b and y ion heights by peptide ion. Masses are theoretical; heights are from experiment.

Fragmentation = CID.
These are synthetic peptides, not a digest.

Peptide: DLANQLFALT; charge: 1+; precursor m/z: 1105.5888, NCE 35
655.341 (400) "b6"; 692.398 (100) "y6"; 802.409 (1000) "b7"; 806.441 (200) "y7"; 873.446 (2400) "b8"
877.478 (200) "y8"; 986.531 (9999) "b9"

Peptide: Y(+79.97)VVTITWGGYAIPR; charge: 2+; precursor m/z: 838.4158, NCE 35
272.172 (2900) "y2"; 343.105 (900) "b2"; 385.256 (1100) "y3"; 442.174 (1800) "b3"; 456.293 (1400) "y4"
460.243 (200) "y8^2+"; 510.767 (300) "y9^2+"; 543.221 (1500) "b4"; 567.309 (100) "y10^2+"; 617.833 (400) "y11^2+"
619.356 (600) "y5"; 656.305 (2400) "b5"; 667.367 (600) "y12^2+"; 676.378 (2199) "y6"; 716.901 (900) "y13^2+"
733.399 (3000) "y7"; 757.353 (1400) "b6"; 919.478 (2199) "y8"; 943.432 (600) "b7"; 1000.454 (900) "b8"
1020.526 (9999) "y9"; 1057.475 (700) "b9"; 1133.610 (1300) "y10"; 1220.539 (700) "b10"; 1234.658 (1899) "y11"
1291.576 (1200) "b11"; 1333.726 (200) "y12"; 1404.660 (3200) "b12"; 1432.795 (100) "y13"; 1501.713 (400) "b13"

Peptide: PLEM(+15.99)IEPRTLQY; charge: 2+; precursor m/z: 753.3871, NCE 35
310.140 (300) "y2"; 340.187 (1100) "b3"; 423.224 (300) "y3"; 487.222 (1700) "b4"; 542.279 (200) "b9^2+"
583.797 (200) "y9^2+"; 598.821 (300) "b10^2+"; 600.306 (1800) "b5"; 648.319 (1300) "y10^2+"; 662.850 (6801) "b11^2+"
680.373 (600) "y5"; 704.861 (200) "y11^2+"; 729.349 (3999) "b6"; 777.425 (9999) "y6"; 826.401 (200) "b7"
906.468 (3401) "y7"; 982.503 (200) "b8"; 1019.552 (1600) "y8"; 1083.550 (200) "b9"; 1166.587 (1200) "y9"
1196.634 (1500) "b10"; 1295.630 (1500) "y10"; 1324.693 (100) "b11"; 1408.714 (100) "y11"

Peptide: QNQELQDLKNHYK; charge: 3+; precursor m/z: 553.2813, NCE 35
243.109 (1034) "b2"; 310.176 (1379) "y2"; 345.190 (690) "y5^2+"; 371.167 (345) "b3"; 401.732 (7587) "y6^2+"
447.235 (690) "y3"; 459.246 (3794) "y7^2+"; 500.210 (1034) "b4"; 523.275 (5864) "y8^2+"; 561.278 (1034) "y4"
579.817 (7240) "y9^2+"; 644.338 (9999) "y10^2+"; 674.834 (690) "b11^2+"; 689.373 (1034) "y5"; 708.367 (5517) "y11^2+"
756.365 (4138) "b12^2+"; 765.389 (4482) "y12^2+"; 856.380 (690) "b7"; 917.484 (690) "y7"

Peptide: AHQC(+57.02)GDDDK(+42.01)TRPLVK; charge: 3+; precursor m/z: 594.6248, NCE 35
209.103 (3401) "b2"; 246.181 (200) "y2"; 337.162 (900) "b3"; 442.290 (1600) "y7^2+"; 456.318 (700) "y4"
497.193 (300) "b4"; 499.803 (2700) "y8^2+"; 554.214 (100) "b5"; 557.317 (2800) "y9^2+"; 585.728 (300) "b10^2+"
612.419 (200) "y5"; 614.830 (200) "y10^2+"; 643.341 (1000) "y11^2+"; 663.778 (800) "b11^2+"; 669.241 (700) "b6"
713.467 (600) "y6"; 723.356 (5497) "y12^2+"; 768.847 (2199) "b13^2+"; 784.268 (800) "b7"; 787.386 (9999) "y13^2+"
818.381 (4599) "b14^2+"; 883.572 (300) "y7"; 899.295 (600) "b8"; 998.599 (300) "y8"; 1113.626 (200) "y9"
1285.675 (100) "y11"

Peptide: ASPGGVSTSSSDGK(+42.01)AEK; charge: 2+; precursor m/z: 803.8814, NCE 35
347.193 (100) "y3"; 469.241 (200) "b6"; 574.320 (300) "y5"; 689.346 (100) "y6"; 724.847 (9999) "y15^2+"
768.363 (100) "y16^2+"; 776.378 (300) "y7"; 863.411 (300) "y8"; 950.443 (400) "y9"; 1033.443 (100) "b12"
1051.490 (400) "y10"; 1138.522 (1200) "y11"; 1260.570 (100) "b14"

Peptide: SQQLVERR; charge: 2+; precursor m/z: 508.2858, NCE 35
175.119 (5541) "y1"; 216.098 (2934) "b2"; 280.169 (3044) "y4^2+"; 331.220 (9999) "y2"; 336.711 (435) "y5^2+"
344.156 (2500) "b3"; 400.741 (1631) "y6^2+"; 421.230 (435) "b7^2+"; 457.241 (3152) "b4"; 460.263 (1739) "y3"
464.770 (2065) "y7^2+"; 556.309 (1305) "b5"; 559.331 (1196) "y4"; 672.415 (978) "y5"; 685.352 (1957) "b6"
800.474 (652) "y6"; 841.453 (3261) "b7"

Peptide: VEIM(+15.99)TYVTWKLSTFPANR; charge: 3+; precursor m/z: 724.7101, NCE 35
229.118 (1122) "b2"; 342.202 (510) "b3"; 353.188 (510) "y6^2+"; 360.199 (102) "y3"; 396.704 (204) "y7^2+"
453.246 (306) "y8^2+"; 457.252 (3470) "y4"; 489.238 (612) "b4"; 517.293 (919) "y9^2+"; 604.320 (2142) "y5"
610.333 (1429) "y10^2+"; 634.323 (1020) "b10^2+"; 660.857 (1837) "y11^2+"; 690.865 (1837) "b11^2+"; 705.368 (2449) "y6"
710.391 (4080) "y12^2+"; 734.381 (306) "b12^2+"; 753.349 (714) "b6"; 784.905 (612) "b13^2+"; 791.922 (1531) "y13^2+"
792.400 (3876) "y7"; 842.446 (3368) "y14^2+"; 852.417 (1020) "b7"; 858.439 (612) "b14^2+"; 905.484 (2347) "y8"
906.966 (1837) "b15^2+"; 915.964 (5000) "y15^2+"; 942.484 (408) "b16^2+"; 953.465 (408) "b8"; 972.506 (9999) "y16^2+"
999.506 (306) "b17^2+"; 1033.579 (204) "y9"; 1037.027 (816) "y17^2+"; 1139.544 (510) "b9"; 1267.639 (102) "b10"
1320.706 (204) "y11"

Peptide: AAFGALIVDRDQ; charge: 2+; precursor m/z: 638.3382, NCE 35
262.103 (1300) "y2"; 290.150 (300) "b3"; 347.171 (400) "b4"; 373.196 (600) "y6^2+"; 418.204 (5400) "y3"
429.738 (200) "y7^2+"; 465.256 (200) "y8^2+"; 493.767 (300) "y9^2+"; 507.790 (600) "b10^2+"; 531.293 (7997) "b6"
533.231 (7201) "y4"; 565.304 (2500) "b11^2+"; 567.301 (4799) "y10^2+"; 602.820 (800) "y11^2+"; 632.300 (3999) "y5"
644.377 (1700) "b7"; 743.445 (4399) "b8"; 745.384 (9999) "y6"; 858.468 (6498) "y7"; 929.505 (800) "y8"
986.527 (1500) "y9"; 1014.573 (4099) "b10"; 1129.600 (3300) "b11"; 1133.595 (200) "y10"

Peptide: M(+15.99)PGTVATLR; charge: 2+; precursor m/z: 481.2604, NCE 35
175.119 (435) "y1"; 245.095 (3479) "b2"; 288.203 (435) "y2"; 302.117 (435) "b3"; 389.251 (1739) "y3"
403.165 (1305) "b4"; 407.743 (1739) "y8^2+"; 460.288 (7392) "y4"; 502.233 (870) "b5"; 559.356 (5219) "y5"
573.270 (435) "b6"; 660.404 (3044) "y6"; 717.425 (9999) "y7"; 814.478 (2610) "y8"

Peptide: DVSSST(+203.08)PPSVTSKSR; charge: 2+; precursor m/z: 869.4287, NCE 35
262.151 (200) "y2"; 302.135 (300) "b3"; 389.167 (600) "b4"; 390.246 (300) "y3"; 431.243 (500) "y8^2+"
476.199 (100) "b5"; 477.278 (900) "y4"; 479.769 (3100) "y9^2+"; 578.326 (1899) "y5"; 631.833 (1200) "y10^2+"
675.349 (700) "y11^2+"; 677.394 (500) "y6"; 718.865 (1700) "y12^2+"; 762.381 (3798) "y13^2+"; 764.426 (400) "y7"
780.326 (100) "b6"; 782.373 (100) "b14^2+"; 811.915 (4899) "y14^2+"; 861.479 (800) "y8"; 877.379 (200) "b7"
958.532 (9999) "y9"; 1262.659 (1800) "y10"; 1349.691 (700) "y11"; 1436.723 (400) "y12"; 1523.755 (300) "y13"

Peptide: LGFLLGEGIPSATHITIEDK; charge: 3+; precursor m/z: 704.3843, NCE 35
318.181 (600) "b3"; 431.265 (1100) "b4"; 544.349 (1600) "b5"; 601.371 (300) "b6"; 606.317 (2500) "y11^2+"
662.859 (400) "y12^2+"; 691.370 (1800) "y13^2+"; 730.413 (300) "b7"; 755.891 (1100) "y14^2+"; 784.402 (9999) "y15^2+"
787.435 (200) "b8"; 840.944 (3999) "y16^2+"; 897.486 (1300) "y17^2+"; 900.519 (500) "b9"; 925.507 (200) "b18^2+"
971.020 (200) "y18^2+"; 999.531 (400) "y19^2+"; 1211.627 (700) "y11"